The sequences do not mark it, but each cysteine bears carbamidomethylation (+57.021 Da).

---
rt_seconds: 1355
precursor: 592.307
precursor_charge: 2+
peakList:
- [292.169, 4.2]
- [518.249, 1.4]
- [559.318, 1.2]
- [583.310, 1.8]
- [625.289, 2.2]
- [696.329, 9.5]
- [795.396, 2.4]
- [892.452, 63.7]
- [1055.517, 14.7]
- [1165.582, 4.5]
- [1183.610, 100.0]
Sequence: KYPVASFTDR
P(correct): 0.99
Other contenders: none found
Mods: none; Elemental formula: C54H82N14O16; Calculated mass: 1182.6033 Da; Bonds covered: 5 of 9; Stretches of unproven order: S6-R10
Interpreted peaks: 625.289: y5+, 696.329: y6+, 795.396: y7+, 892.452: y8+, 1055.517: y9+, 292.169: b2+, 559.318: b5+, 583.310: precursor-H2O++, 1183.610: precursor+

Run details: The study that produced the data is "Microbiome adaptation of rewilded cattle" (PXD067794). organism=Bos taurus. The sample: material: feces; setting: rewilded free-ranging herd, forest and coastal foraging; extract: microbial cell protein, in-gel tryptic digest. Digestion protease: trypsin. The measurements were made on timsTOF Pro.